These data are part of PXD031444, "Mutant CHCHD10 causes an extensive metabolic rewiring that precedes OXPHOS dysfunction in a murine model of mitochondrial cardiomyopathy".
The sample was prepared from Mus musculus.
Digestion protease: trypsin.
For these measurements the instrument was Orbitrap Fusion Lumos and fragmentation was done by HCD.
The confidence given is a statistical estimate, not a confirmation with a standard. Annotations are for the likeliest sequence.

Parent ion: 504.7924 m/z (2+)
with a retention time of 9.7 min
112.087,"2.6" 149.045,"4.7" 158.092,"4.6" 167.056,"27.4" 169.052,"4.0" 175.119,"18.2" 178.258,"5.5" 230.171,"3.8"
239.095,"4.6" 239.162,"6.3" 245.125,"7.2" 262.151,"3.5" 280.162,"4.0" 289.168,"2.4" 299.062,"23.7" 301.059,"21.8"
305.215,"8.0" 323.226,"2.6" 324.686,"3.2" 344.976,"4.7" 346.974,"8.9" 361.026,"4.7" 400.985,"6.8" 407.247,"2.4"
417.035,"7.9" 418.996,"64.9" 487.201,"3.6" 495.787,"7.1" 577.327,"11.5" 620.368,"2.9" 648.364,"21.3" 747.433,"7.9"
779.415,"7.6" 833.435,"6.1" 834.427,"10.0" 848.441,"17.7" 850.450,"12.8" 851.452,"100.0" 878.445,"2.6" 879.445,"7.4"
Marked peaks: 175.119 [y1 +R]; 262.151 [y2 +S]; 577.327 [b3 +[+304.2071]-GSQ]; 648.364 [b4 +A]; 747.433 [b5 +V]; 158.092 [y1-17]; 245.125 [y2-17]; 620.368 [a4]; 495.787 [parent-18^2]; 112.087 [Imm-R-17]; 305.215 [tag ion]
Matches: {"[+304.2071]-GSQAVSR": 0.99}
Chemical formula: C35[13C]7H74N12[15N]2O14 | Calculated monoisotopic mass: 1007.5684 Da | Precursor error: +1.8 ppm | Intensity explained: 20% | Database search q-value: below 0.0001